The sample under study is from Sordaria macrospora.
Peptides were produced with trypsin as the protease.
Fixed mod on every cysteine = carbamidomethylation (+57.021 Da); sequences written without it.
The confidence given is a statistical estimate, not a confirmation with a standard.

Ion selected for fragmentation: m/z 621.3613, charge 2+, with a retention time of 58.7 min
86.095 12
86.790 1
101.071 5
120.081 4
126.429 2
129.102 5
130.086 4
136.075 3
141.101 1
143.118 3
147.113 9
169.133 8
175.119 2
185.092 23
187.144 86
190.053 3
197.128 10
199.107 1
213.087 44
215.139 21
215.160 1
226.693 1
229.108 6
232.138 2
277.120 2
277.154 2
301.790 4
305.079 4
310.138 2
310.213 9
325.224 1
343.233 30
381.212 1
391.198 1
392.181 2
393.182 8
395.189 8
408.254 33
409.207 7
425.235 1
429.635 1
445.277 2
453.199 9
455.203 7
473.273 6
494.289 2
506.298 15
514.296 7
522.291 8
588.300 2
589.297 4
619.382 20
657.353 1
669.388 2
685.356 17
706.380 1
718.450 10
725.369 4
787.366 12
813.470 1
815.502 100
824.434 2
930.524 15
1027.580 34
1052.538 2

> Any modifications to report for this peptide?
No modifications to list.

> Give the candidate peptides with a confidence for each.
TLPDPVLYPVK (99%)

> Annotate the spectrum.
y_1	147.113
y_3	343.233
y_4	506.298
y_5	619.382
y_6	718.450
y_7	815.502
y_7++	408.254
y_8	930.524
y_9	1027.580
y_9++	514.296
b_2	215.139
y_1-H2O	129.102
y_1-NH3	130.086
y_3-H2O	325.224
b_2-H2O	197.128
b_4-H2O	409.207
a_2	187.144
int PD-CO	185.092
int PD	213.087
int LY	277.154
int PDP	310.138
int PVL	310.213
int PVLY	473.273
int PDPVL	522.291
int PDPVLY	685.356
immonium L/I	86.095
immonium Y	136.075

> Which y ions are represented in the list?
y1, y3, y4, y5, y6, y7, y8 and y9.